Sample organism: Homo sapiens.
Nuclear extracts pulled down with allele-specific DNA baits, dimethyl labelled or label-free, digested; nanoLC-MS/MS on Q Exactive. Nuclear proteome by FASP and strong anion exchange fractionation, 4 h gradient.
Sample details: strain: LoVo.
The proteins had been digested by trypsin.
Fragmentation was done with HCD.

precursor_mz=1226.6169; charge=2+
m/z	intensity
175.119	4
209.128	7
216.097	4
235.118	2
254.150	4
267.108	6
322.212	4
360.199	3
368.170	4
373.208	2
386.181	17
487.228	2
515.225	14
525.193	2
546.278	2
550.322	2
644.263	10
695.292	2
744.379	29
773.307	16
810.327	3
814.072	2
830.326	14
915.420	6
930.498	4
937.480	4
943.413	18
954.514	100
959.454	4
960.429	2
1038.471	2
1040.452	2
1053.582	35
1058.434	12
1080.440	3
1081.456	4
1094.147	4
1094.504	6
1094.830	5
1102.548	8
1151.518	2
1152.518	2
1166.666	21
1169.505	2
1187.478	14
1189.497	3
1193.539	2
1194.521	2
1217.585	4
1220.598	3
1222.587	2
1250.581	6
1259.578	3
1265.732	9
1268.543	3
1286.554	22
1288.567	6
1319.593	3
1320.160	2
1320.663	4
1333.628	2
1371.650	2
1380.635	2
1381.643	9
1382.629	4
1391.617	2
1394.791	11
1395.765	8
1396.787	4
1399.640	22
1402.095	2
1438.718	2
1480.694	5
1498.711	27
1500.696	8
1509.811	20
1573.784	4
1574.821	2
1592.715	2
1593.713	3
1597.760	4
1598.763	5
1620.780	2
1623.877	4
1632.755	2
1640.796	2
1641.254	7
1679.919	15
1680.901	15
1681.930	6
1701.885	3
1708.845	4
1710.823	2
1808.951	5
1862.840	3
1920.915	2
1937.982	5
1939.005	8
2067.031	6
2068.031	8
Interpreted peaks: 175.119 (y1), 267.108 (internal HE), 360.199 (y3), 368.170 (b3-H2O), 386.181 (b3), 487.228 (a4), 515.225 (b4), 525.193 (internal HEEE), 546.278 (y4), 644.263 (b5), 744.379 (y6), 773.307 (b6), 830.326 (b7), 915.420 (a8), 937.480 (y8-NH3), 943.413 (b8), 954.514 (y8), 1053.582 (y9), 1058.434 (b9), 1102.548 (y19++), 1166.666 (y10), 1187.478 (b10), 1217.585 (precursor-H2O++), 1265.732 (y11), 1268.543 (b11-H2O), 1286.554 (b11), 1381.643 (b12-H2O), 1394.791 (y12), 1399.640 (b12), 1480.694 (b13-H2O), 1498.711 (b13), 1509.811 (y13), 1679.919 (y15), 1708.845 (b15), 1808.951 (y16), 1937.982 (y17), 2067.031 (y18), 2068.031 (y18 iso1)
Best match: TFHEEEGIDEVIVPLPTWNAR (confidence 0.99)
Modifications: none | Elemental formula: C111H166N28O35 | Calculated monoisotopic mass: 2451.2070 Da | Backbone bonds with an ion: 16 of 20 | Protein's organism: Homo sapiens | Precursor neutral mass: 2451.219 Da | Order taken from the database: T1-F2, P14-L15, P16-T17, N19-A20